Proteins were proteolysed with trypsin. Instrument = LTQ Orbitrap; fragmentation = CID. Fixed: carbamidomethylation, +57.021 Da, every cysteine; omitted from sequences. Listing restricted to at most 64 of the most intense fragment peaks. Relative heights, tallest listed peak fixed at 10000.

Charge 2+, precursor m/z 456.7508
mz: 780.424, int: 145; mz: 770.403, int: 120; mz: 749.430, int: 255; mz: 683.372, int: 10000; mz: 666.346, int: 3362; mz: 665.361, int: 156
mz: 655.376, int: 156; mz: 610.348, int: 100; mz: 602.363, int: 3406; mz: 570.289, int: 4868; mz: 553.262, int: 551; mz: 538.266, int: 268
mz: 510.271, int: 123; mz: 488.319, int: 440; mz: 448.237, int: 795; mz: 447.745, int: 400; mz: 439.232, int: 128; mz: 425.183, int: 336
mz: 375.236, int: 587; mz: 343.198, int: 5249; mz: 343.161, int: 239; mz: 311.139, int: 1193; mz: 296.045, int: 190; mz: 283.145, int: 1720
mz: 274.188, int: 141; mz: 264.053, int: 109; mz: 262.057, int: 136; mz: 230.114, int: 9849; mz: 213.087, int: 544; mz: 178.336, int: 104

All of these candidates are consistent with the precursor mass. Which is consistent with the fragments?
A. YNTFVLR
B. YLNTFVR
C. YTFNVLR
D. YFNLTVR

D, YFNLTVR.

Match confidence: 0.99
Fragment annotation: 274.188 [y2] | 283.145 [a2] | 311.139 [b2] | 375.236 [y3] | 425.183 [b3] | 447.745 [parent-18(2+)] | 448.237 [parent-17(2+)] | 488.319 [y4] | 510.271 [a4] | 538.266 [b4] | 602.363 [y5] | 749.430 [y6]